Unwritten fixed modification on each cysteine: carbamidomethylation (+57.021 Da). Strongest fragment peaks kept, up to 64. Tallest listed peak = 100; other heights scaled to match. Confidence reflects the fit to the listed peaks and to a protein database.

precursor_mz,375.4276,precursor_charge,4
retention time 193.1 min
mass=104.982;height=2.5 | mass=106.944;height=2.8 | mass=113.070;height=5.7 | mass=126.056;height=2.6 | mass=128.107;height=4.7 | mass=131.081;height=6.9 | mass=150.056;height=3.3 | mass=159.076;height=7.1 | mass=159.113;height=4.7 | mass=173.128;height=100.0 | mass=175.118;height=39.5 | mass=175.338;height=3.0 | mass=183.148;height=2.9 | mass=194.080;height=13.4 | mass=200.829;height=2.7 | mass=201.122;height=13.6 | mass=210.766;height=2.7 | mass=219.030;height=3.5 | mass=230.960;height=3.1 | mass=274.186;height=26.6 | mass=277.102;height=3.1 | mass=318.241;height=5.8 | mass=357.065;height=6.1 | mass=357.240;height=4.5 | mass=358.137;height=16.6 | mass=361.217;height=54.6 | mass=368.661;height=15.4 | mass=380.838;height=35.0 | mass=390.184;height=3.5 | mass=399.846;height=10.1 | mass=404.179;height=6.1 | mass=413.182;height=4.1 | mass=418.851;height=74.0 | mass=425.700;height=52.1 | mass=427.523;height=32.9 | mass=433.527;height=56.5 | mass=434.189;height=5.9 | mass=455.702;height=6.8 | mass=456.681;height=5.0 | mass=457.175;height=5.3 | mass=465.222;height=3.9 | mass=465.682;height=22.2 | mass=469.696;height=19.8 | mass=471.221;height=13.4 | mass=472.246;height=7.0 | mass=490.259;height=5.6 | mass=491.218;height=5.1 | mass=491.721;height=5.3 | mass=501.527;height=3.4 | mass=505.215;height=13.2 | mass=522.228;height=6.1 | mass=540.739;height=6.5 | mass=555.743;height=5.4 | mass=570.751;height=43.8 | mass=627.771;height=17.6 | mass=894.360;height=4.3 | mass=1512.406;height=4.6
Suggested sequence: SLGTPLEAM(ox)AEAVR with a calcium ion in place of two protons (+37.947 Da); the site is not settled
Certainty: low, 40%
Measured neutral mass: 1497.681 Da
What each peak is: y1 (175.118); y2 (274.186); y8++ (465.682); y9++ (522.228); y10++ (570.751); b2 (201.122); y8-H2O++ (456.681); y8-NH3++ (457.175); a2 (173.128)

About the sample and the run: The digestion used trypsin. Instrument: Q Exactive (fragmentation by HCD).